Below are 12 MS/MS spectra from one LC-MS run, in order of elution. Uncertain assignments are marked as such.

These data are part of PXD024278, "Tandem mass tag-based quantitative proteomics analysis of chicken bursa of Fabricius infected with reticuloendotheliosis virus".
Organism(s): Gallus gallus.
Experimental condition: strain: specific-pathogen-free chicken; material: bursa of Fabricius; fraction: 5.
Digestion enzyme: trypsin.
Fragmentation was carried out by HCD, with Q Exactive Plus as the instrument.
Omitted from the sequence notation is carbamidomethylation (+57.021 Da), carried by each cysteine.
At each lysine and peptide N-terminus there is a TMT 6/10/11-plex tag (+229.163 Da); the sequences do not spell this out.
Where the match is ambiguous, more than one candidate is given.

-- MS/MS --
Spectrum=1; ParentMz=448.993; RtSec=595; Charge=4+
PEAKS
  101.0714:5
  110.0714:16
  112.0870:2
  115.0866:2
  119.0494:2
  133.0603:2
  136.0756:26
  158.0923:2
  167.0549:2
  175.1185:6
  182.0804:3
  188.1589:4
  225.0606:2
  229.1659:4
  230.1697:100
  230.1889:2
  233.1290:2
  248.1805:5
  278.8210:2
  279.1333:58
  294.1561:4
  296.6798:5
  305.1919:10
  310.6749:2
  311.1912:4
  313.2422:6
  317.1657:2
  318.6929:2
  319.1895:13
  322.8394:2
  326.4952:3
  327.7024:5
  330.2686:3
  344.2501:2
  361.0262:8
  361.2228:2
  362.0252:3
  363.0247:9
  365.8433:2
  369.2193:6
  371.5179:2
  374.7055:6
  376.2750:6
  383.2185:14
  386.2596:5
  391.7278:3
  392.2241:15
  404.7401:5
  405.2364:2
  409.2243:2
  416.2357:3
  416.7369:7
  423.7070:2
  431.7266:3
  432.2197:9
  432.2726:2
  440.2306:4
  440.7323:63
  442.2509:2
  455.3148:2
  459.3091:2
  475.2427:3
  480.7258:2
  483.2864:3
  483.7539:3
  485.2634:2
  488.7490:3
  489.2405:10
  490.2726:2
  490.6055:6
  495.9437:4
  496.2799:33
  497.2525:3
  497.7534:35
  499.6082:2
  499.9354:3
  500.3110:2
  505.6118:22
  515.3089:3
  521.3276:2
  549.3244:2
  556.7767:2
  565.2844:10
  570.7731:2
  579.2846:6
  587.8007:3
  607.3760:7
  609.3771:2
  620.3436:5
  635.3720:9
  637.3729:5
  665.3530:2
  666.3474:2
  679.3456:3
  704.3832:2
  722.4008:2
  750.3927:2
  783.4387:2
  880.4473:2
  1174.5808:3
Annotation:
182.0804 y1
279.1333 y2
500.3110 b3
637.3729 b4
319.1895 b4++
383.2185 b5++
440.7323 b6++
294.1561 b6+++
497.7534 b7++
579.2846 b8++
505.6118 b9+++
483.2864 b3-NH3
620.3436 b4-NH3
310.6749 b4-NH3++
374.7055 b5-NH3++
431.7266 b6-H2O++
432.2197 b6-NH3++
488.7490 b7-H2O++
489.2405 b7-NH3++
570.7731 b8-NH3++
609.3771 a4
455.3148 internal KP
521.3276 internal YK
635.3720 internal NYK
750.3927 internal N[Deamidated]NYK
101.0714 imm(Q)
110.0714 imm(H)
112.0870 imm(R-NH3)
136.0756 imm(Y)
230.1697 whole tag
Match: RGGHQN[Deamidated]NYKPY (95%)
Precursor neutral mass: 1791.943 Da

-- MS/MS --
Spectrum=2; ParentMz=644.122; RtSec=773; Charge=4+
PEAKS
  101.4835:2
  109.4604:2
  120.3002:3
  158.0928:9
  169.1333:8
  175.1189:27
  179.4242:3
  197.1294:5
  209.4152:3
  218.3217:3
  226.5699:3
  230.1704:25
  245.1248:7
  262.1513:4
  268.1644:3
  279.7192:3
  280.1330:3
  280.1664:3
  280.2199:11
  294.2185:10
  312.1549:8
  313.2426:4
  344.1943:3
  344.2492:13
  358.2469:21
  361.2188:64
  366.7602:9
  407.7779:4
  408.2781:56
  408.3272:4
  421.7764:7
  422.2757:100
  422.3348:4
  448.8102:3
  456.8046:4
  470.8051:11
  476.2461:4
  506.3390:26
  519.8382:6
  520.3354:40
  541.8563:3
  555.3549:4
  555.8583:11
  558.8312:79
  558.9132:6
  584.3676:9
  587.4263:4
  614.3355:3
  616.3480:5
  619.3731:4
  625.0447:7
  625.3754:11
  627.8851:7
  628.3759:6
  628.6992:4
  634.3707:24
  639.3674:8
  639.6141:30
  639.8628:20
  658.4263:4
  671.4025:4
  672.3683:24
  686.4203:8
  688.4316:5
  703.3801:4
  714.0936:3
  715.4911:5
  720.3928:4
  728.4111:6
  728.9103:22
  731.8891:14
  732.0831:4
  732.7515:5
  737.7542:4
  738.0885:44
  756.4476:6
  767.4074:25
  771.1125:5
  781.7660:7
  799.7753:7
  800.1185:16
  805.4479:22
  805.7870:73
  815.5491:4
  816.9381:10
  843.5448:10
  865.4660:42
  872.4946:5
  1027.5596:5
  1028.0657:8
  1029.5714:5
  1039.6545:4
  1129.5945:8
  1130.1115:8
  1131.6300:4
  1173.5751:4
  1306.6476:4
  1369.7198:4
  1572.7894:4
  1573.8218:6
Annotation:
175.1189 y1
262.1513 y2
361.2188 y3
476.2461 y4
672.3683 y6
558.8312 y8++
616.3480 y9++
703.3801 y11++
731.8891 y12++
767.4074 y13++
816.9381 y14++
865.4660 y15++
587.4263 b1
294.2185 b1++
715.4911 b2
358.2469 b2++
843.5448 b3
422.2757 b3++
470.8051 b4++
1039.6545 b5
520.3354 b5++
555.8583 b6++
584.3676 b7++
627.8851 b8++
671.4025 b9++
728.9103 b10++
634.3707 b12+++
738.0885 b15+++
771.1125 b16+++
800.1185 b17+++
158.0928 y1-NH3
245.1248 y2-NH3
344.1943 y3-NH3
619.3731 b8-NH3++
720.3928 b10-NH3++
815.5491 a3
639.3674 parent-H2O++++
639.6141 parent-NH3++++
169.1333 internal PV-CO
197.1294 internal PV
268.1644 internal PVA
312.1549 internal PVD
230.1704 whole tag
639.8628 parent-NH3++++ isotope
Match: KQQPVAGSSDSKPVDVSR isolated at M+1 (99%)
Precursor neutral mass: 2572.459 Da (M+1 peak)

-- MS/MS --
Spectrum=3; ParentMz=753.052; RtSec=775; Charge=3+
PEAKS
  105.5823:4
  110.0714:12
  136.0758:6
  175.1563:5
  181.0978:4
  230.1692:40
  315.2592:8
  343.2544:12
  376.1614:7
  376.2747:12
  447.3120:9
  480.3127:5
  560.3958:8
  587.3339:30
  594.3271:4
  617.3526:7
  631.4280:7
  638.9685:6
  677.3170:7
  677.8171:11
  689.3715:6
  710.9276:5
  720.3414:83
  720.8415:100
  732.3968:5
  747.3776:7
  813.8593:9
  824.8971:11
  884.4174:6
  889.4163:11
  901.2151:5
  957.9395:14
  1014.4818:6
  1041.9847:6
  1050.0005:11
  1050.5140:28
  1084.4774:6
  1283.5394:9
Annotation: nothing assigned
Match: no confident match
Precursor neutral mass: 2256.134 Da

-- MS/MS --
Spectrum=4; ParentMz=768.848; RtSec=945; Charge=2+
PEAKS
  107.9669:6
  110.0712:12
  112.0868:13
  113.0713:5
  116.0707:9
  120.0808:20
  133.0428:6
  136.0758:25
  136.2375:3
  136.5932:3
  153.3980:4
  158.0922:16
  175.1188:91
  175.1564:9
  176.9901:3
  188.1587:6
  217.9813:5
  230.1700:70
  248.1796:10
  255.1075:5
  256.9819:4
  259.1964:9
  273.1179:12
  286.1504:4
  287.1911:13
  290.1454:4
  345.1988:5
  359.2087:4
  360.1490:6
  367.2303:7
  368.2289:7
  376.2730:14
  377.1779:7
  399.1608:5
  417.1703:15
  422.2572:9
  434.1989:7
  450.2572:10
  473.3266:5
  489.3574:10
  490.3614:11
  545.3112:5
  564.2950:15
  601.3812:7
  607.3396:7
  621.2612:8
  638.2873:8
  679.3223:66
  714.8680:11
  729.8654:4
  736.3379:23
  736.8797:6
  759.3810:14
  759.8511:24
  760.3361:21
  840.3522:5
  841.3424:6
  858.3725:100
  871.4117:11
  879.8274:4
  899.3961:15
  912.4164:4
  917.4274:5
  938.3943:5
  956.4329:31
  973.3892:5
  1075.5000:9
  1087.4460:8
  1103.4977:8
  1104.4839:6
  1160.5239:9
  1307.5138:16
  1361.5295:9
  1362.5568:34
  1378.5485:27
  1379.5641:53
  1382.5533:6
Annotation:
175.1188 y1
290.1454 y2
377.1779 y3
434.1989 y4
638.2873 y6
858.3725 y8
973.3892 y9
1087.4460 y10
287.1911 b1
450.2572 b2
564.2950 b3
679.3223 b4
736.3379 b5
899.3961 b6
956.4329 b7
1103.4977 b8
1160.5239 b9
1362.5568 b11
158.0922 y1-NH3
273.1179 y2-NH3
360.1490 y3-NH3
417.1703 y4-NH3
621.2612 y6-NH3
840.3522 y8-H2O
841.3424 y8-NH3
259.1964 a1
422.2572 a2
871.4117 a6
1075.5000 a8
759.8511 parent-H2O++
760.3361 parent-NH3++
112.0868 imm(R-NH3)
120.0808 imm(F)
136.0758 imm(Y)
230.1700 whole tag
Match: GYNDGYGFGSDR (99%)
Precursor neutral mass: 1535.681 Da

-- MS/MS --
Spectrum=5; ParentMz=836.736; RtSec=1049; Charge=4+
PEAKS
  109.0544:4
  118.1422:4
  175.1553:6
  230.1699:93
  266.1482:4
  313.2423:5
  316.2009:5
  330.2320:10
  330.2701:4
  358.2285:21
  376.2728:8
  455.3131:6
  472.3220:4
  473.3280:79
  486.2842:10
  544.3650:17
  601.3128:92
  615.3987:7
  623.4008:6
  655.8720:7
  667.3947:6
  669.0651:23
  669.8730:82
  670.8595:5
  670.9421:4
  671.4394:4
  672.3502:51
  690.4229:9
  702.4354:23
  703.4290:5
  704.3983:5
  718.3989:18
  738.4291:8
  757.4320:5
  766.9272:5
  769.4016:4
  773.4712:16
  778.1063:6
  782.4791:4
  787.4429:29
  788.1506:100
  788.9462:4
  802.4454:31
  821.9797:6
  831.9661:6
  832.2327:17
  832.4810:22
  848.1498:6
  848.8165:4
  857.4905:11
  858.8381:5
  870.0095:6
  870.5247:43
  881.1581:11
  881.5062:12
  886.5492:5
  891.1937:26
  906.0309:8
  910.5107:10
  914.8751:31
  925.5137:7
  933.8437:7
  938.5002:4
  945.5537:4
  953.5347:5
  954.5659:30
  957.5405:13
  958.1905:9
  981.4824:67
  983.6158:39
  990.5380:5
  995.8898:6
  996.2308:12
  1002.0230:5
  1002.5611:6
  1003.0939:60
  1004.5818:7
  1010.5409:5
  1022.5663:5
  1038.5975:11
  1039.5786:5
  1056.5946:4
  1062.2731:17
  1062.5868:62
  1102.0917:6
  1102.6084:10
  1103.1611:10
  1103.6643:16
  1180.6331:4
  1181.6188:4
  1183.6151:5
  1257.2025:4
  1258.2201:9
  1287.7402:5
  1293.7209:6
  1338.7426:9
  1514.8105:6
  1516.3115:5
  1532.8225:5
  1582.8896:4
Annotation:
376.2728 y1
473.3280 y2
544.3650 y3
615.3987 y4
702.4354 y5
773.4712 y6
886.5492 y7
983.6158 y8
670.9421 y9++
870.5247 y13++
906.0309 y14++
954.5659 y15++
1003.0939 y16++
669.0651 y16+++
788.1506 y17+++
858.8381 y19+++
891.1937 y20+++
914.8751 y21+++
995.8898 y23+++
358.2285 b1
486.2842 b2
601.3128 b3
672.3502 b4
769.4016 b5
981.4824 b7
1338.7426 b8
669.8730 b8++
718.3989 b9++
766.9272 b10++
802.4454 b11++
1002.0230 b15++
787.4429 b16+++
857.4905 b18+++
881.1581 b19+++
933.8437 b21+++
957.5405 b22+++
945.5537 y15-H2O++
330.2320 a1
832.2327 parent-NH3++++
266.1482 internal APP
667.3947 internal PPDK
230.1699 whole tag
671.4394 y9++ isotope
832.4810 parent-NH3++++ isotope
996.2308 y23+++ isotope
Match: QQDAPPDKPPAPSSQKPLASAAPK isolated at M+1 (99%)
Precursor neutral mass: 3342.915 Da (M+1 peak)

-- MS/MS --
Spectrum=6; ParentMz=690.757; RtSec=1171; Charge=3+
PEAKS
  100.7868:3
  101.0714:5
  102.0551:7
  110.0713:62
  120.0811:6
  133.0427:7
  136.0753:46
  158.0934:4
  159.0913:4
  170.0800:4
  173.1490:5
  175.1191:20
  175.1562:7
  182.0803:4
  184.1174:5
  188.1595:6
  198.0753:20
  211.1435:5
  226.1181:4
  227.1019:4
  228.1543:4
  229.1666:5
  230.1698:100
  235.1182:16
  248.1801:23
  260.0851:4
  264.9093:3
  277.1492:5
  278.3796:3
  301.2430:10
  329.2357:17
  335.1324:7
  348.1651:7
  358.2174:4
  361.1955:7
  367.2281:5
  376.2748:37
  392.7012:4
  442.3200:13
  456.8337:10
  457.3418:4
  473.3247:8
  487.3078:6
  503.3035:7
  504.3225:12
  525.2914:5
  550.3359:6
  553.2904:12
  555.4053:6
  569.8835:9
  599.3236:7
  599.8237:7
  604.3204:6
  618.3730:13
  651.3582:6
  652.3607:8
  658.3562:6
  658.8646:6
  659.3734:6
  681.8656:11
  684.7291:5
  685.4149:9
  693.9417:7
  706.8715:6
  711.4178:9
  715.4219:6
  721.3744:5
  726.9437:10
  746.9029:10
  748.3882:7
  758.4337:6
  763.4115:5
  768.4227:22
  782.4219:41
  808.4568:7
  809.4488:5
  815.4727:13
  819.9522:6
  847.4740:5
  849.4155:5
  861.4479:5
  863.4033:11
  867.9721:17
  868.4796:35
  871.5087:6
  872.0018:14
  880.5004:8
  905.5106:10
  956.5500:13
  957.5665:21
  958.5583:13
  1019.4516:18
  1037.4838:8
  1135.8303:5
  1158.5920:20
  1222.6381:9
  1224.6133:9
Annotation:
376.2748 y1
618.3730 y3
861.4479 y5
1158.5920 y8
758.4337 y9++
871.5087 y11++
329.2357 b1
442.3200 b2
555.4053 b3
456.8337 b4++
569.8835 b6++
726.9437 b9++
487.3078 y2-NH3
301.2430 a1
101.0714 imm(Q)
102.0551 imm(E)
230.1698 whole tag
Match: VLIKPEAQN[Deamidated]NQK (90%) or VLIKPEAQ[Deamidated]NNQK (5%)
Precursor neutral mass: 2069.249 Da

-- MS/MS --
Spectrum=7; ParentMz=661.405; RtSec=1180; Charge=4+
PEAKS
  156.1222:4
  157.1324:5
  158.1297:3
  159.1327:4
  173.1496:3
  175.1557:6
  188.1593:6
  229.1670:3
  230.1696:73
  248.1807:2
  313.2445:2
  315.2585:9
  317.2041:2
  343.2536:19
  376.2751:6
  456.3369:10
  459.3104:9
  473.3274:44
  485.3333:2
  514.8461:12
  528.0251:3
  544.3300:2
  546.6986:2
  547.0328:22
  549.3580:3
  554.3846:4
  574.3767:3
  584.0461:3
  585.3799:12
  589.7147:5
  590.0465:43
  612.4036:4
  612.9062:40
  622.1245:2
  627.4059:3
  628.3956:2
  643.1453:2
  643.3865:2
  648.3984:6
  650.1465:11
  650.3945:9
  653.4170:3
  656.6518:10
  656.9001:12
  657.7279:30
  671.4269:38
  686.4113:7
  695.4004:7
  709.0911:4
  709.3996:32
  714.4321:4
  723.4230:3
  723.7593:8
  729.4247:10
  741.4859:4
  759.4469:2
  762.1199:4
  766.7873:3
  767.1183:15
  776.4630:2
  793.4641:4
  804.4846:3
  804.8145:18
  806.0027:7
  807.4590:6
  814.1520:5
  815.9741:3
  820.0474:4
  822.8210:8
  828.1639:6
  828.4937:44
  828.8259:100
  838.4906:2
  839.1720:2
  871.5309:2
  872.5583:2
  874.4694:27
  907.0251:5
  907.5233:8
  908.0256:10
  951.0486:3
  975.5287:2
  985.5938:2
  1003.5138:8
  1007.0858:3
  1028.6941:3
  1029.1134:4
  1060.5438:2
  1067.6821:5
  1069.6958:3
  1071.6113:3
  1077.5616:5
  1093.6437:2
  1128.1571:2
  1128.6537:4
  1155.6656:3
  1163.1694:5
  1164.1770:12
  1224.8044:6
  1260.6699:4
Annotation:
376.2751 y1
473.3274 y2
574.3767 y3
671.4269 y4
1028.6941 y5
514.8461 y5++
1224.8044 y7
612.9062 y7++
528.0251 y8+++
820.0474 y9++
547.0328 y9+++
590.0465 y10+++
628.3956 y11+++
985.5938 y12++
1029.1134 y13++
686.4113 y13+++
729.4247 y14+++
767.1183 y15+++
343.2536 b1
456.3369 b2
585.3799 b3
759.4469 b5
874.4694 b6
1003.5138 b7
1060.5438 b8
709.3996 b9++
807.4590 b11++
657.7279 b12+++
723.7593 b14+++
653.4170 y4-H2O
315.2585 a1
656.6518 parent-H2O++++
656.9001 parent-NH3++++
544.3300 internal EGK
554.3846 internal KPV
230.1696 whole tag
Match: LLESSDEGKPVKPTPK isolated at M+1 (99%)
Precursor neutral mass: 2641.591 Da (M+1 peak)

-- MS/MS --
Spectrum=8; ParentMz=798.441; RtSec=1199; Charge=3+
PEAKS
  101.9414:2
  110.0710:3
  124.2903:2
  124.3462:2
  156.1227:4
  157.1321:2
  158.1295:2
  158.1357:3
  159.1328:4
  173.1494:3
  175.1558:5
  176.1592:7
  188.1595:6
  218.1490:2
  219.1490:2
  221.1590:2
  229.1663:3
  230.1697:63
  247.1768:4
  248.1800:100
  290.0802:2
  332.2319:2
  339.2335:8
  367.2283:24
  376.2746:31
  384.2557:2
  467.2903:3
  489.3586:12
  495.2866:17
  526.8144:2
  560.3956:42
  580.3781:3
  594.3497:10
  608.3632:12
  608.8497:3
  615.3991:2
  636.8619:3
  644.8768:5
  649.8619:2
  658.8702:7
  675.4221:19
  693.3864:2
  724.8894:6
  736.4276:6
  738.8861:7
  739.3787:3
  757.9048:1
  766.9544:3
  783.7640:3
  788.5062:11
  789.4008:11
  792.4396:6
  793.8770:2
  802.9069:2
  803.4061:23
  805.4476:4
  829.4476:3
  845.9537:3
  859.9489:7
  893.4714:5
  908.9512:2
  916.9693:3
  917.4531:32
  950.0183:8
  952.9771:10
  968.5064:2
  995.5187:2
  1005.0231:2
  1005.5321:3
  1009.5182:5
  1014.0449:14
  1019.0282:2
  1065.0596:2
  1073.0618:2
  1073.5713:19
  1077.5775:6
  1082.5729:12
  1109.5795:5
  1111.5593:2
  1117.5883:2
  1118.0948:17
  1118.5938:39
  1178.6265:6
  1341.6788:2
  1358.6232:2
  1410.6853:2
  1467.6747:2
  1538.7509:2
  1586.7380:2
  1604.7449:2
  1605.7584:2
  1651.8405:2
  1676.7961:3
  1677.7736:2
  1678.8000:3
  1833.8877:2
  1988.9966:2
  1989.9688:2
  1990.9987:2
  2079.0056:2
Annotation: nothing assigned
Match: none found
Precursor neutral mass: 2392.301 Da

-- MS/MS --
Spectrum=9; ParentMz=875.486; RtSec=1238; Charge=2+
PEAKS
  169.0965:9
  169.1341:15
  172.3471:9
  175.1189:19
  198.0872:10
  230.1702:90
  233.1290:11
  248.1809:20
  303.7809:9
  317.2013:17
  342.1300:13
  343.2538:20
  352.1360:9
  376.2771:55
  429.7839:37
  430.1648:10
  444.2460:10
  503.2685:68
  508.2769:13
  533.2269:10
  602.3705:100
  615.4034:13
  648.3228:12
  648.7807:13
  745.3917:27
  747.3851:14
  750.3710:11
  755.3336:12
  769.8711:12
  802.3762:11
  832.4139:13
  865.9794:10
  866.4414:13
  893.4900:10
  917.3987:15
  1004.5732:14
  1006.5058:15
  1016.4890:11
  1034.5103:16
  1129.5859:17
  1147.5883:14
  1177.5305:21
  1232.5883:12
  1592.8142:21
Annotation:
376.2771 y1
602.3705 y3
1004.5732 y7
317.2013 b1
503.2685 b3
745.3917 b5
832.4139 b6
1034.5103 b8
1147.5883 b9
1129.5859 b9-H2O
865.9794 parent-H2O++
230.1702 whole tag
Match: SADLESTTLPEK isolated at M+1 (99%)
Precursor neutral mass: 1748.957 Da (M+1 peak)

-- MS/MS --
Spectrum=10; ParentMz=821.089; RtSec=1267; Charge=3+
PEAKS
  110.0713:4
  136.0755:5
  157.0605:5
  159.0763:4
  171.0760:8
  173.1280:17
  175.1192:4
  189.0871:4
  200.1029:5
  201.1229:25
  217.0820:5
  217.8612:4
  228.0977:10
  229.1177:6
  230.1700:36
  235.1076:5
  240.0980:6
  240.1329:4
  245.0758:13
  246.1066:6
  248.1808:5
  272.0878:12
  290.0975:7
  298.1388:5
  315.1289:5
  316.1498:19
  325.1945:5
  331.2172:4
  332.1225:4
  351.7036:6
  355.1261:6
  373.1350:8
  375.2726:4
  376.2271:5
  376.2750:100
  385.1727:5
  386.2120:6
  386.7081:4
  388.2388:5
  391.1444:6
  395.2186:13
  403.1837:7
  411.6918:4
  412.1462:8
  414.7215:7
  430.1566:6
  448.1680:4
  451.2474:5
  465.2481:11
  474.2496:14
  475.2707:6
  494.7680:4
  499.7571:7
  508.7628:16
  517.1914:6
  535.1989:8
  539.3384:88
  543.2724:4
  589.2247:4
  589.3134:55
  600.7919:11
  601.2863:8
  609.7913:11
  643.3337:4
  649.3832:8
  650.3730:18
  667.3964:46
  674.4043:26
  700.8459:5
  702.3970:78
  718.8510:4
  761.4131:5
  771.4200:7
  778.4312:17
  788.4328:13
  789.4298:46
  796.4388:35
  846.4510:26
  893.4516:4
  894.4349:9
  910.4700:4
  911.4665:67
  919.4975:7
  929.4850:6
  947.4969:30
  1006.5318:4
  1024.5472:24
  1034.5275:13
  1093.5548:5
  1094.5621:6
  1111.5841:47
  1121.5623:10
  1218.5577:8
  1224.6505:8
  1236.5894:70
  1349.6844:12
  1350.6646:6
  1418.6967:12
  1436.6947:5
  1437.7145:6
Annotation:
376.2750 y1
539.3384 y2
667.3964 y3
796.4388 y4
911.4665 y5
1024.5472 y6
1111.5841 y7
331.2172 b1
388.2388 b2
475.2707 b3
589.3134 b4
702.3970 b5
789.4298 b6
846.4510 b7
947.4969 b8
1034.5275 b9
1121.5623 b10
1236.5894 b11
1349.6844 b12
1436.6947 b13
649.3832 y3-H2O
650.3730 y3-NH3
778.4312 y4-H2O
893.4516 y5-H2O
894.4349 y5-NH3
1006.5318 y6-H2O
1094.5621 y7-NH3
771.4200 b6-H2O
929.4850 b8-H2O
1418.6967 b13-H2O
674.4043 a5
919.4975 a8
159.0763 internal GT
171.0760 internal TS-H2O
173.1280 internal IS-CO
189.0871 internal TS
201.1229 internal IS
217.0820 internal DE-CO
228.0977 internal SGT-H2O
229.1177 internal DI
245.0758 internal DE
246.1066 internal SGT
272.0878 internal SSD-H2O
290.0975 internal SSD
298.1388 internal SDI-H2O
316.1498 internal SDI
355.1261 internal DEQ-H2O
373.1350 internal DEQ
391.1444 internal TSSD
403.1837 internal SSDI
136.0755 imm(Y)
230.1700 whole tag
Match: TGSNISGTSSDISLDEQYK isolated at M+1 (99%)
Precursor neutral mass: 2460.245 Da (M+1 peak)

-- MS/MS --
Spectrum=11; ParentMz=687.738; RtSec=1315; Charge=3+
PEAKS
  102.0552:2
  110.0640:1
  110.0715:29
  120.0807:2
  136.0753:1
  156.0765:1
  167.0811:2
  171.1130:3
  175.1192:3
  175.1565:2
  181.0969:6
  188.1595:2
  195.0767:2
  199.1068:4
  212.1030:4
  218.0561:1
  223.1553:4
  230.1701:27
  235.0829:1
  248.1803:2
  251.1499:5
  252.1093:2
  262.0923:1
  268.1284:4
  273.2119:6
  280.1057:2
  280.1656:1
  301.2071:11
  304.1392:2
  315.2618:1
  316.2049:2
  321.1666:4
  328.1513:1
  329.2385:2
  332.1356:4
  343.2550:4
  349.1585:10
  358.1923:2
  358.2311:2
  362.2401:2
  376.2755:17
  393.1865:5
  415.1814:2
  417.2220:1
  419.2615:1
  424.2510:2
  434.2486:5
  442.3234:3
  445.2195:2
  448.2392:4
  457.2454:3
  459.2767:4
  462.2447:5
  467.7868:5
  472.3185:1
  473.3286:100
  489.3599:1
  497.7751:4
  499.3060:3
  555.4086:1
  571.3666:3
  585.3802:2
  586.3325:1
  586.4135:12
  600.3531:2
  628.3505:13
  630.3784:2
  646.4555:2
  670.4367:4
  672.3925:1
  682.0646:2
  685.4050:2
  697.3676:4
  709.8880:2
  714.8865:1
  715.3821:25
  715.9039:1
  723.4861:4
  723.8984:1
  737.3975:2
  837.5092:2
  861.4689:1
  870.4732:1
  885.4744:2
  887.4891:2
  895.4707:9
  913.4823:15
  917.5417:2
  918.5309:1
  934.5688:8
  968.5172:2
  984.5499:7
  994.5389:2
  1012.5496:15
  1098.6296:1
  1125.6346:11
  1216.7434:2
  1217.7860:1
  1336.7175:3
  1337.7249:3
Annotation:
376.2755 y1
473.3286 y2
586.4135 y3
362.2401 y4++
837.5092 y5
419.2615 y5++
934.5688 y6
467.7868 y6++
301.2071 b1
499.3060 b3
628.3505 b4
715.3821 b5
913.4823 b7
1012.5496 b8
1125.6346 b9
737.3975 b12++
917.5417 y6-NH3
459.2767 y6-NH3++
697.3676 b5-H2O
895.4707 b7-H2O
994.5389 b8-H2O
273.2119 a1
600.3531 a4
984.5499 a8
171.1130 internal PT-CO
181.0969 internal PT-H2O
199.1068 internal PT
212.1030 internal PN
223.1553 internal HL-CO
251.1499 internal HL
252.1093 internal NH
328.1513 internal PTE
415.1814 internal PTES
462.2447 internal LPNH
102.0552 imm(E)
110.0715 imm(H)
230.1701 whole tag
Match: APTESPTVLPNHLPK isolated at M+2 (99%)
Precursor neutral mass: 2060.192 Da (M+2 peak)

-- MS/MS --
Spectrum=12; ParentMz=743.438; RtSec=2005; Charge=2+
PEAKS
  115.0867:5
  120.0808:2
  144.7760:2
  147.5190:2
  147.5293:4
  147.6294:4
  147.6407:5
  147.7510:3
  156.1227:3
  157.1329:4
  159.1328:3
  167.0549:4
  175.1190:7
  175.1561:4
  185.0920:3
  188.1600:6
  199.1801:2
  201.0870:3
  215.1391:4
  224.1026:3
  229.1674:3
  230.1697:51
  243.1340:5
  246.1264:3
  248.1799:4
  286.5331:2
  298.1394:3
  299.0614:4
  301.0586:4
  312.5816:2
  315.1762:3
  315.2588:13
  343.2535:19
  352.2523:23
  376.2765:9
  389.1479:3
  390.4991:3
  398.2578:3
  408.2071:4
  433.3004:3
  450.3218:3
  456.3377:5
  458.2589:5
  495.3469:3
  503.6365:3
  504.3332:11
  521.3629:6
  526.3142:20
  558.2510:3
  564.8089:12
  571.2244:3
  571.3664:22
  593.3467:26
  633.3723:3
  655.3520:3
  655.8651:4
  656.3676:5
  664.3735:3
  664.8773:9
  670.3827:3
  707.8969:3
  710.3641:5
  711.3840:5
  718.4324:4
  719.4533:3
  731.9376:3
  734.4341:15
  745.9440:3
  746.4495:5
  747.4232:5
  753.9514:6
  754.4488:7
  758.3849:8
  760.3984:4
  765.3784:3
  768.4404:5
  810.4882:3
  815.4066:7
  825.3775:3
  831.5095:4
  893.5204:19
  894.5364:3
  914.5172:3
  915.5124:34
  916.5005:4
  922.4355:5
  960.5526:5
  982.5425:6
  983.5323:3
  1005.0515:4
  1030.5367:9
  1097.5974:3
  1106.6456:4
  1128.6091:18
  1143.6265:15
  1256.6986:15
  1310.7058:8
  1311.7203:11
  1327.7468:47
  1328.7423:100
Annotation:
376.2765 y1
433.3004 y2
504.3332 y3
655.3520 y4
768.4404 y5
915.5124 y6
458.2589 y6++
1030.5367 y7
1143.6265 y8
343.2535 b1
456.3377 b2
571.3664 b3
718.4324 b4
831.5095 b5
982.5425 b6
315.2588 a1
734.4341 parent-H2O++
120.0808 imm(F)
230.1697 whole tag
Match: LIDFLEAGK + a sodium ion in place of a proton (+21.982 Da) (site open) (90%)
Precursor neutral mass: 1484.861 Da